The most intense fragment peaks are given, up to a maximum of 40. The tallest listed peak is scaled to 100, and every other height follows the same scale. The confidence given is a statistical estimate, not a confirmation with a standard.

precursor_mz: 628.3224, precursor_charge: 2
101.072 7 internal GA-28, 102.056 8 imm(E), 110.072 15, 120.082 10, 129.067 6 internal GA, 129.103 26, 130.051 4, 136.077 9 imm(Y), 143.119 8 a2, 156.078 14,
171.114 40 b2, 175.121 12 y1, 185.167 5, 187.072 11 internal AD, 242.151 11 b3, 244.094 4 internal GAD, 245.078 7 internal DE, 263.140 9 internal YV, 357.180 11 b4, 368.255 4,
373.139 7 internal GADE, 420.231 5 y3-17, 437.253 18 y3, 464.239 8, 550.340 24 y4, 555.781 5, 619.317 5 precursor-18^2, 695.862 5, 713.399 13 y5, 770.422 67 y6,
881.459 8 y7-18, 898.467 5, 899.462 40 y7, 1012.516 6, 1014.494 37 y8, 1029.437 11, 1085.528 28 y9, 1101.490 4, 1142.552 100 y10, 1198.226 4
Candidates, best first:
#1 IGADEGYIYVR | 0.99
Chemical formula: C57H86N14O18; Calculated monoisotopic mass: 1254.6245 Da; Precursor error: +4.6 ppm; Intensity explained: 80%; Bonds covered: 9 of 10; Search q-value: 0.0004; Source protein: NADH-quinone oxidoreductase subunit F (SAMN02745219_02957, A0A1M6KRM0); Measured neutral mass: 1254.630 Da; Specificity: one end was not made by the enzyme

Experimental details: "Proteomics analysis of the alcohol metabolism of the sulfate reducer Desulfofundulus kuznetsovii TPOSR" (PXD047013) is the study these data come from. The sample originates from Desulfofundulus sp. TPOSR. Proteolytic enzyme: trypsin. Note that the data were acquired on Orbitrap Exploris 480 with HCD fragmentation.